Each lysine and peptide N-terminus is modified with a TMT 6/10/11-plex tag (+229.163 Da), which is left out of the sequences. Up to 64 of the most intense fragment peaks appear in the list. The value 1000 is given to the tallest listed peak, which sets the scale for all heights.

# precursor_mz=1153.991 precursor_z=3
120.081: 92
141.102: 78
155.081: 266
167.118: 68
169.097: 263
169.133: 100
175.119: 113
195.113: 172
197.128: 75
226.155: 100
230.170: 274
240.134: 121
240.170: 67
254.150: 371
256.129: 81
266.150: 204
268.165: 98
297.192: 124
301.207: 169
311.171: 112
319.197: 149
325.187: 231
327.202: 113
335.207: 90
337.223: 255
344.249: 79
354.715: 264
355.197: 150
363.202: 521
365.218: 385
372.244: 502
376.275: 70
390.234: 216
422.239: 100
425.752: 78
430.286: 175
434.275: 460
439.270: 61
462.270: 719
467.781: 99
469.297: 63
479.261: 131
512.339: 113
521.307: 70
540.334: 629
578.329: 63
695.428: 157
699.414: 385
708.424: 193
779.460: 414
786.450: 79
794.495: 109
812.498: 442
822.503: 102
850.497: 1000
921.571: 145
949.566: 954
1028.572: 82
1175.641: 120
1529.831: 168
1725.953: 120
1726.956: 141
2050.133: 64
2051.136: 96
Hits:
#1 AAPAPAAAVPPPAVPGVAPVPTGVFTDIPISNIR [very likely, 90%]
Chemical formula: C158[13C]4H260N39[15N]O43
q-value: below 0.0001
Order taken from the database: P5-A6, P10-V14, P15-A18, P19-V20, P21-V24, T26-D27, P29-I33
Fragment annotation:
120.081: 92 (Imm-F)
141.102: 78 (internal AP-CO)
155.081: 266 (internal PG)
167.118: 68 (internal PP-CO)
169.097: 263 (internal AP)
169.133: 100 (internal VP-CO)
175.119: 113 (y1)
195.113: 172 (internal PP)
197.128: 75 (internal VP)
226.155: 100 (?)
230.170: 274 (tag ion)
240.134: 121 (internal APA)
240.170: 67 (?)
254.150: 371 (internal VPG)
256.129: 81 (internal PTG)
266.150: 204 (internal PAP)
268.165: 98 (internal AVP)
297.192: 124 (?)
301.207: 169 (b1)
311.171: 112 (internal APAA)
319.197: 149 (?)
325.187: 231 (internal AVPG)
327.202: 113 (?)
335.207: 90 (?)
337.223: 255 (?)
344.249: 79 (a2)
354.715: 264 (?)
355.197: 150 (internal VPTG)
363.202: 521 (internal PPPA)
365.218: 385 (internal AVPP)
372.244: 502 (b2)
376.275: 70 (?)
390.234: 216 (?)
422.239: 100 (internal PAVPG)
425.752: 78 (?)
430.286: 175 (?)
434.275: 460 (?)
439.270: 61 (?)
462.270: 719 (internal PPPAV)
467.781: 99 (?)
469.297: 63 (b3)
479.261: 131 (internal PAPAAA)
512.339: 113 (a4)
521.307: 70 (internal PAVPGV)
540.334: 629 (b4)
578.329: 63 (?)
695.428: 157 (?)
699.414: 385 (y6)
708.424: 193 (b6)
779.460: 414 (b7)
786.450: 79 (?)
794.495: 109 (y7-H2O)
812.498: 442 (y7)
822.503: 102 (a8)
850.497: 1000 (b8)
921.571: 145 (a9)
949.566: 954 (b9)
1028.572: 82 (y9)
1175.641: 120 (y10)
1529.831: 168 (y14)
1725.953: 120 (y16)
1726.956: 141 (y16+i)
2050.133: 64 (y20)
2051.136: 96 (y20+i)

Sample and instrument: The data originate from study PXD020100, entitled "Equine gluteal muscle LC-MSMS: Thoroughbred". The analysed material came from Equus caballus. The sample: strain: Thoroughbred; material: gluteus medius muscle; mixed groups: 5 RER-susceptible and 5 control horses in one TMT11 multiplex. The digest was prepared with trypsin. The measurements were made on Q Exactive HF.